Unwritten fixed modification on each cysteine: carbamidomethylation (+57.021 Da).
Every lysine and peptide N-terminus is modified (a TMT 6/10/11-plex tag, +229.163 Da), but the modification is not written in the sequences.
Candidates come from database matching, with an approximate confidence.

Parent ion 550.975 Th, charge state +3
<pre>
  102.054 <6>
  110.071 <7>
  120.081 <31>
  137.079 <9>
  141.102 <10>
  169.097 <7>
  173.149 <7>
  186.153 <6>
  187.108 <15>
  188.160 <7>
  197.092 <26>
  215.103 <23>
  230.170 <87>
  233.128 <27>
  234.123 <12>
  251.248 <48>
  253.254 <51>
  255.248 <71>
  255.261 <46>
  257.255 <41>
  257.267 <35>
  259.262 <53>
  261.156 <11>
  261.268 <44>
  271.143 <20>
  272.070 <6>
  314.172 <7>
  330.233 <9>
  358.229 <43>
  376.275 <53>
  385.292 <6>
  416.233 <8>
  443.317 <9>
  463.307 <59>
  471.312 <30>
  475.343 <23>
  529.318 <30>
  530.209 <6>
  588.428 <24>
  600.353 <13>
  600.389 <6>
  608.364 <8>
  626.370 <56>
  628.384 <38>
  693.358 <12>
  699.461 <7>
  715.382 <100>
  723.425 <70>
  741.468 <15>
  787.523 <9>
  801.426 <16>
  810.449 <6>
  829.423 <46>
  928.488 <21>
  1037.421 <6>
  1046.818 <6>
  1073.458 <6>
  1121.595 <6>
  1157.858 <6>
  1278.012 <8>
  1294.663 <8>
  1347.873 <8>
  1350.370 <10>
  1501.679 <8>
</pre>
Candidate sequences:
#1 QIEDNVPYSK [99%]
Mods: only the fixed ones
Chemical formula: C68[13C]8H121N15[15N]2O23
Matched intensity: 41%
Cleavages seen: 9 of 9
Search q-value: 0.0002
Protein match: MICOS complex subunit MIC60 (MGAL_10B032260, A0A8B6F587)
Species: Mytilus galloprovincialis
Interpreted peaks: 102.054: Imm-E; 230.170: whole tag; 330.233: a1; 358.229: b1; 376.275: y1; 443.317: a2; 463.307: y2; 471.312: b2; 600.353: b3; 608.364: y3-H2O; 626.370: y3; 715.382: b4; 723.425: y4; 801.426: a5; 829.423: b5; 928.488: b6

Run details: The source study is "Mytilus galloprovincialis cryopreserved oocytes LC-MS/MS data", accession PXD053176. Organism(s): Mytilus galloprovincialis. Recorded for this sample: material: oocytes; multiplexed conditions: seawater control, DMSO 1.5 M, ethylene glycol 1.5 M, each cryoprotectant with flash freezing or monitored slow freezing; fraction: 3. Protease: trypsin. Measurements were performed with LTQ Orbitrap Elite as the instrument.